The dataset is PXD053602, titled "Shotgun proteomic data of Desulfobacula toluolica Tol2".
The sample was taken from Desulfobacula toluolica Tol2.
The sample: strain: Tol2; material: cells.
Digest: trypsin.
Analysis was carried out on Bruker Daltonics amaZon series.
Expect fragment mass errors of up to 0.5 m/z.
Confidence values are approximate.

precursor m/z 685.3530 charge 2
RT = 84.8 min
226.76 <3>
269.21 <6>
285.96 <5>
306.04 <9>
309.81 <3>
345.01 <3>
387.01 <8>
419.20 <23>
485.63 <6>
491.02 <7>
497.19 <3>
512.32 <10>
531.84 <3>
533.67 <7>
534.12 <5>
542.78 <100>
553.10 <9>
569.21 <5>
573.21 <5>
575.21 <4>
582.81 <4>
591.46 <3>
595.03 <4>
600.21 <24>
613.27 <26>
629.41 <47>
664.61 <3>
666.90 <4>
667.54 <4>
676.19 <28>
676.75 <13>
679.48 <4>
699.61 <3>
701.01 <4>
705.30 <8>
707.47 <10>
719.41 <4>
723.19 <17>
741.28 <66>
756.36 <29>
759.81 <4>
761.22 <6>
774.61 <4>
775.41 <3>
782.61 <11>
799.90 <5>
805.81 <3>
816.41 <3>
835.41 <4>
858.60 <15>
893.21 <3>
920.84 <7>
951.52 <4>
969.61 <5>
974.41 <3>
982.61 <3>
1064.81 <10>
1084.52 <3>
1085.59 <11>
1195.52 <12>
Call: LGDPETQPILMR
Estimated confidence: 99%
Elemental formula: C59H100N16O19S; Protein match: Multifunctional fusion protein (purD, K0NE88); Protein positions: 288-299; Protein's organism: Desulfobacula toluolica; Observed mass: 1368.691 Da; Order not shown by the fragments: L1-G2, P4-E5, P8-I9
Peak labels:
285.96,b3
306.04,y2
419.20,y3
512.32,b5
542.78,y9^2
600.21,y10^2
613.27,b6
629.41,y5
676.19,prec-H2O^2
723.19,b7-H2O
741.28,b7
858.60,y7
951.52,b9
969.61,y8-H2O
1084.52,y9
1195.52,b11